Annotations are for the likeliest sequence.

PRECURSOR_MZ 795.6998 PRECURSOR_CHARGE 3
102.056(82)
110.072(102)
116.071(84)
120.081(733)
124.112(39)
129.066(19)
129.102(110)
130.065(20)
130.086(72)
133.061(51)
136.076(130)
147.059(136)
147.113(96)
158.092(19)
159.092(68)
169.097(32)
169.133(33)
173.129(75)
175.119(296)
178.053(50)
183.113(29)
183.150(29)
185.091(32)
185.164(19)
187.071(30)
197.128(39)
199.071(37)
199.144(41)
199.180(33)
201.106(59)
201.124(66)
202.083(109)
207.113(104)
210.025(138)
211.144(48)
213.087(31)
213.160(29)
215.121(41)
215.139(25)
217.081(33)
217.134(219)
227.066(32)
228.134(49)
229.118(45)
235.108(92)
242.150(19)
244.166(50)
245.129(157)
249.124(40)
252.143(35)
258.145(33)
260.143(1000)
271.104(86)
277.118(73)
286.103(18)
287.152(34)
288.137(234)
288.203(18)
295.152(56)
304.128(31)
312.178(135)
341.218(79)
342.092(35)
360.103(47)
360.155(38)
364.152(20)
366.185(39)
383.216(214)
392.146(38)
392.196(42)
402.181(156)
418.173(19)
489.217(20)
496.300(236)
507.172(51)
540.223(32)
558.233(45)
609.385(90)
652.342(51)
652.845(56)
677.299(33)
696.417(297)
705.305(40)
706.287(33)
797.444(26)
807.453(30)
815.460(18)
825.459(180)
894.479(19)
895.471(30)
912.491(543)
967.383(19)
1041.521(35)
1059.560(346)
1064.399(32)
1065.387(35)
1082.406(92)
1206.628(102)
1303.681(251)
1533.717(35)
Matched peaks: 175.12 = y1; 312.18 = y2; 383.22 = y3; 496.30 = y4; 609.39 = y5; 696.42 = y6; 825.46 = y7; 912.49 = y8; 1059.56 = y9; 1206.63 = y10; 1303.68 = y11; 652.34 = y11++; 288.14 = b2; 402.18 = b3; 489.22 = b4; 967.38 = b8; 1082.41 = b9; 158.09 = y1-NH3; 295.15 = y2-NH3; 366.19 = y3-NH3; 807.45 = y7-H2O; 894.48 = y8-H2O; 895.47 = y8-NH3; 558.23 = b5-H2O; 705.31 = b6-H2O; 706.29 = b6-NH3; 1064.40 = b9-H2O; 1065.39 = b9-NH3; 147.06 = a1; 260.14 = a2; 173.13 = internal SI-CO; 183.11 = internal SI-H2O; 185.09 = internal DP-CO; 199.07 = internal SE-H2O; 201.12 = internal SI; 202.08 = internal NS; 207.11 = internal SF-CO; 213.09 = internal DP; 217.08 = internal SE; 217.13 = internal PF-CO; 228.13 = internal LN; 235.11 = internal SF; 245.13 = internal PF; 249.12 = internal FE-CO; 277.12 = internal FE; 342.09 = internal EDD-H2O; 360.10 = internal EDD; 360.16 = internal DPF; 364.15 = internal SFE; 392.15 = internal FED; 392.20 = internal PFF; 507.17 = internal FEDD; 102.06 = imm E; 110.07 = imm H; 120.08 = imm F; 652.85 = y11++ M+1
First choice: [Carbamyl]-MLNSSFEDDPFFSESILAHR
Match probability: 99%
Modifications: carbamylation on the N-terminus
Calculated mass: 2384.0743 Da
Precursor error: +1.4 ppm
Matched intensity: 78%
Backbone bonds with an ion: 15 of 19
From protein: Myeloid leukemia factor 1 (MLF1, P58340)
Taxon: Homo sapiens
Observed mass: 2384.078 Da
Order not shown by the fragments: M1-L2, S5-D8

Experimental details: Source species: Homo sapiens. Recorded for this sample: material: ejaculated spermatozoa. Protease used: trypsin. For these spectra the fragmentation method was HCD.